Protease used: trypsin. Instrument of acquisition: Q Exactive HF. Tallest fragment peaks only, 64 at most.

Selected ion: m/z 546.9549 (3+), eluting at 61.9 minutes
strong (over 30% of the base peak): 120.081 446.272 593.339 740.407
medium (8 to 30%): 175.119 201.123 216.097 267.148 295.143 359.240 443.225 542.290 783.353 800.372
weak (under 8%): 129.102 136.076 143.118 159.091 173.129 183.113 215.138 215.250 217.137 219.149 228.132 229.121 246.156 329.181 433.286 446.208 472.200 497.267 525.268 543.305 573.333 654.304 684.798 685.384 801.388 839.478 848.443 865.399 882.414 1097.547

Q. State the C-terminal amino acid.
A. Arginine (R).

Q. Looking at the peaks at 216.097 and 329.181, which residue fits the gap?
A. Difference 113.084, in line with leucine or isoleucine (L/I) (residue mass 113.084).

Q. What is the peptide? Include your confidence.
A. TNLNVEEVFFSIAR (confident)

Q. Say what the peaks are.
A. 175.119: y1, 246.156: y2, 359.240: y3, 446.272: y4, 593.339: y5, 740.407: y6, 839.478: y7, 1097.547: y9, 216.097: b2, 329.181: b3, 443.225: b4, 542.290: b5, 800.372: b7, 525.268: b5-NH3, 654.304: b6-NH3, 783.353: b7-NH3, 882.414: b8-NH3, 173.129: int. SI-CO, 183.113: int. SI-H2O, 201.123: int. SI, 228.132: int. NL, 267.148: int. FF-CO, 295.143: int. FF, 472.200: int. NVEE, 120.081: imm F

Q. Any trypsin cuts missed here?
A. There are none.

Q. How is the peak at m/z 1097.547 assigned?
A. Identity of m/z 1097.547: y9 - the last 9 residues (EEVFFSIAR), charge 1+.

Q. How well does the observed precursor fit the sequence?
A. By calculation the m/z is 546.9544, which means an error of +0.9 ppm.